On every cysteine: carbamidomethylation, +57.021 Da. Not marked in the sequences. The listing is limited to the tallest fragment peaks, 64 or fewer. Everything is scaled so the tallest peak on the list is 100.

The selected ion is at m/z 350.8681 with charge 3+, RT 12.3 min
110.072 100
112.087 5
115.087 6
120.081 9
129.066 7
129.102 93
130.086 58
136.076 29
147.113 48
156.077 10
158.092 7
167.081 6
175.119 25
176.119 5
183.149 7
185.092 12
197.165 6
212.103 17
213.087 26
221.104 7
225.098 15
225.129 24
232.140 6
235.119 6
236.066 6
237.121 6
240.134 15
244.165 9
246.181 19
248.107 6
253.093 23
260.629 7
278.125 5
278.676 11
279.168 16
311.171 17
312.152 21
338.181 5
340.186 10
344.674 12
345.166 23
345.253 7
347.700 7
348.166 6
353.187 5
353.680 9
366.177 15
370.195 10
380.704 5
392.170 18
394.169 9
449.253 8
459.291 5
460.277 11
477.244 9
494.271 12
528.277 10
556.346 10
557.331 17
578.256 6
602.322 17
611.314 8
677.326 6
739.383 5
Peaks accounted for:
ion	m/z
imm H	110.07
y1-H2O	129.10
y1-NH3	130.09
y1	147.11
y2	246.18
y5 2+	279.17
b3-NH3	340.19
b6-H2O 2+	344.67
b6-NH3 2+	345.17
y3	345.25
y6 2+	347.70
b6 2+	353.68
int. LDH	366.18
y4	460.28
b4-NH3	477.24
b4	494.27
y5	557.33
Suggested sequence: KLDHPN(+0.98)VVK
Conf.: confident
Calculated monoisotopic mass: 1049.5869 Da
Intensity explained: 49%
Backbone bonds with an ion: 6 of 8
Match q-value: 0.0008
From protein: Calcium/calmodulin-dependent protein kinase kinase 2 (CAMKK2, Q96RR4)
Protein's organism: Homo sapiens
Neutral mass: 1049.582 Da
Stretches of unproven order: K1-D3

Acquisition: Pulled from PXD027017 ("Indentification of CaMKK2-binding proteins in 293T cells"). organism=Homo sapiens. Recorded for this sample: strain: HEK293T; material: cells; genotype: overexpression of Flag-CaMKK2; treatment: pull-down with bait Flag-CaMKK2; extract: anti-Flag immunoprecipitate. Peptides were generated by digestion with trypsin. Fragmentation was carried out by HCD, with Q Exactive as the instrument.